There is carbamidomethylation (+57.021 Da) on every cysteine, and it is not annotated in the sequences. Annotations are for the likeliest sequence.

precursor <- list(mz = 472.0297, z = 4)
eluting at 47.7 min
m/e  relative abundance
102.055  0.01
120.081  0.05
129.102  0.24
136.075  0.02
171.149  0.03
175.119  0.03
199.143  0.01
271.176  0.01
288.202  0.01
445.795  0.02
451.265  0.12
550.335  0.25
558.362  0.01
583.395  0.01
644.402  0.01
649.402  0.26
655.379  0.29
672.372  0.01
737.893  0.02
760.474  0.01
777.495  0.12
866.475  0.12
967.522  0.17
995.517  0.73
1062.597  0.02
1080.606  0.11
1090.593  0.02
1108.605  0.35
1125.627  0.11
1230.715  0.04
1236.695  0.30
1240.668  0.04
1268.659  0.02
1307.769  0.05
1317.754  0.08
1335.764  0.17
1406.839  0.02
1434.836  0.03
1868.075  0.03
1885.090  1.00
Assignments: 451.265 [y3], 550.335 [y4], 649.402 [y5], 777.495 [y6], 866.475 [b8], 1108.605 [b10], 1236.695 [b11], 1335.764 [b12], 1434.836 [b13], 760.474 [y6-NH3], 672.372 [y11-NH3++], 1090.593 [b10-H2O], 1317.754 [b12-H2O], 1080.606 [a10], 1307.769 [a12], 1406.839 [a13], 1885.090 [parent], 102.055 [immonium E], 136.075 [immonium Y]
Leading candidate: ALALREPDLEKVVRYL
Confidence: 0.85
Modified residues: none; Formula: C86H145N23O24; Precursor mass error: +3.4 ppm; Share of listed intensity explained: 62%; Cleavages seen: 5 of 15; Source protein: Ryanodine receptor 2 (RYR2, Q92736); Order not fixed by the main ion series: A1-D8, L9-E10, R14-L16

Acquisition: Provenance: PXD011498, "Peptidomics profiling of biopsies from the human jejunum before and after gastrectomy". The sample was taken from Homo sapiens. The study asks whether the peptide hormone content of the human jejunum changes after total gastrectomy, which could explain the raised plasma GLP-1 and PYY seen after surgery. Jejunal biopsies taken at surgery were compared with endoscopic biopsies from the same site after surgery, using intact-peptide LC-MS/MS. Sample details: material: jejunum biopsy tissue; extract: peptides, guanidine HCl homogenate, acetonitrile precipitation, HLB solid phase extraction, reduced and alkylated. A protease was not used on the sample before the peptides were measured. The instrument in this experiment was Q Exactive.